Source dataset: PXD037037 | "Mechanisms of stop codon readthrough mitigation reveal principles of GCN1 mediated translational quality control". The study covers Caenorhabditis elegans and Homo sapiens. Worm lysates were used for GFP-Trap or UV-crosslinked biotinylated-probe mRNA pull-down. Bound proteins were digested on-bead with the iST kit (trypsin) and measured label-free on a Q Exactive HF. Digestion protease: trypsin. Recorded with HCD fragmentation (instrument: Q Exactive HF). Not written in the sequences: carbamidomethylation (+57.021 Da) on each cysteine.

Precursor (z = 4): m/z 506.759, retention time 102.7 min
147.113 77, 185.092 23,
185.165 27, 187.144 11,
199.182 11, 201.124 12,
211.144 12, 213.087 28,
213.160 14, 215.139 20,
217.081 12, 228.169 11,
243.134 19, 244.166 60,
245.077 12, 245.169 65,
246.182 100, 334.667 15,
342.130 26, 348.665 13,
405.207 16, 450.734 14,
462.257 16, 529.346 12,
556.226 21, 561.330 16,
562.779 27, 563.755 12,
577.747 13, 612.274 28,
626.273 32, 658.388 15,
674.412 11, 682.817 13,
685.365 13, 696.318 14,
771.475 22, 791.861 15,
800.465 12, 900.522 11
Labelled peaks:
147.113: y1
246.182: y2
462.257: y4
561.330: y5
674.412: y6
685.365: y11++
228.169: y2-H2O
342.130: internal PDE
556.226: internal PDEVD
Best hit: VPDEVDWRDTHLVTDVK
Confidence: 90%
Explained intensity: 32%
Bonds covered: 6 of 16
Protein: Cathepsin L-like (cpl-1, O45734)
Protein positions: 120-136
Protein's organism: Caenorhabditis elegans
Observed mass: 2023.007 Da